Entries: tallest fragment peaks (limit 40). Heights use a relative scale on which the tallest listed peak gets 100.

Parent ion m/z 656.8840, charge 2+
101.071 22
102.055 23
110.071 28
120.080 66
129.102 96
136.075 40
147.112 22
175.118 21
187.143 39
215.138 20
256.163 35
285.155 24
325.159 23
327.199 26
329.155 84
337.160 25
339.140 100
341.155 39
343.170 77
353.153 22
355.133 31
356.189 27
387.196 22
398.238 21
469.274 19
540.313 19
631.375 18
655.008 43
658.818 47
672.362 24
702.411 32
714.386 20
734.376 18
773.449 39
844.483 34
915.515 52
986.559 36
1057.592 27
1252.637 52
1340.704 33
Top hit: AAIAAAAAAAAAK(+72.02)AK [fair, 75%]
Measured neutral mass: 1311.753 Da
Peaks accounted for:
ion	m/z
y1-H2O	129.102
y10	915.515
y8	773.449
y11	986.559
b3	256.163
y9	844.483
y7	702.411
y12	1057.592
b4	327.199
AAAA internal	285.155
y1	147.112
b5	398.238
b7	540.313
b6	469.274
y6	631.375

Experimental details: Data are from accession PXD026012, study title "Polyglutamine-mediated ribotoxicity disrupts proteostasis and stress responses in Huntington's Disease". The study's record names Homo sapiens and Mus musculus. The sample: method: HCD, Orbitrap MS/MS peak list (MaxQuant). The digesting enzyme was trypsin. Where isotope peaks gave a fragment's charge, it was converted to its singly charged m/z.